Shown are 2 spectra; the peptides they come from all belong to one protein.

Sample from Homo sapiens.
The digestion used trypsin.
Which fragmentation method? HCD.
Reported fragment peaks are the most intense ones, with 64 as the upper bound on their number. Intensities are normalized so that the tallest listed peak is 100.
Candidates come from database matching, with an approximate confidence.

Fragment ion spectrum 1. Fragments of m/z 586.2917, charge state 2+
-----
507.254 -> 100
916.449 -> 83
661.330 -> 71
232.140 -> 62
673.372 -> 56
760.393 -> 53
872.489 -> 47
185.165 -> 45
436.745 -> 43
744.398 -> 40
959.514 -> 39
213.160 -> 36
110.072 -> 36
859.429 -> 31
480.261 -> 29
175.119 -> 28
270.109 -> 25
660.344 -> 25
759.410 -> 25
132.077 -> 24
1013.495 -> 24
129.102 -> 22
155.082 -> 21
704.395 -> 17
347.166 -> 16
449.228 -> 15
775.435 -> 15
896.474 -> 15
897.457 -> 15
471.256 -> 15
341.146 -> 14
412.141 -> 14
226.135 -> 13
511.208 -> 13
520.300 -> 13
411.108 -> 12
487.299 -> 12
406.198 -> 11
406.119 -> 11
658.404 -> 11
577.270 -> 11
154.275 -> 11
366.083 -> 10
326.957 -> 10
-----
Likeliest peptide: ASPGDAGEQAIR, firm, 99%
Labelled peaks:
  175.119 y1
  270.109 internal PGD
  341.146 internal PGDA
  487.299 y4
  507.254 y10^2+
  673.372 y6
  744.398 y7
  859.429 y8
  916.449 y9
  1013.495 y10

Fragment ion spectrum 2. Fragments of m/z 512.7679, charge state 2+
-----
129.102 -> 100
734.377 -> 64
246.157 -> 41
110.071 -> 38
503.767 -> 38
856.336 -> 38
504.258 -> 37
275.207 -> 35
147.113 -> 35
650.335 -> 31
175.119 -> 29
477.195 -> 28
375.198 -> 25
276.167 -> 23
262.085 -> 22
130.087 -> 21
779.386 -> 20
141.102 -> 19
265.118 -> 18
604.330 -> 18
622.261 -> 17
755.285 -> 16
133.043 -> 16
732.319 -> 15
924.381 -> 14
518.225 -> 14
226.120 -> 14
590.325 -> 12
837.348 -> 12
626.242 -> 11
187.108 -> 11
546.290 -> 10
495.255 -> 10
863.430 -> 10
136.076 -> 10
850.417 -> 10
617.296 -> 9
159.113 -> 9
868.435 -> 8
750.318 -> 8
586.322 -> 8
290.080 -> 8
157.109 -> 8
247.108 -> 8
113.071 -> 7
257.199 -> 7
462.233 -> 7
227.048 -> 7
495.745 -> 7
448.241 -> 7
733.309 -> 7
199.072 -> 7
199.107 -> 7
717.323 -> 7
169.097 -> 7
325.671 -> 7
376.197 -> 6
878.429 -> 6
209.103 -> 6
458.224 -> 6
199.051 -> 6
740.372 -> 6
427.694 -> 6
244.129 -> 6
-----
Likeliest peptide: RQLHDEAR, good, 95%
Labelled peaks:
  110.071 Imm-H
  157.109 y1-18
  175.119 y1
  246.157 y2
  325.671 b5^2+
  375.198 y3
  503.767 prec-18^2+
  504.258 prec-17^2+
  650.335 b5
  740.372 y6
  779.386 b6
  850.417 b7
  868.435 y7

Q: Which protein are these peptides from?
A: Vinculin (VCL, P18206).

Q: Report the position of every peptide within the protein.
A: ASPGDAGEQAIR (289-300), RQLHDEAR (903-910).

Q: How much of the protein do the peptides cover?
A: 20 of the 1134 residues, or 2%.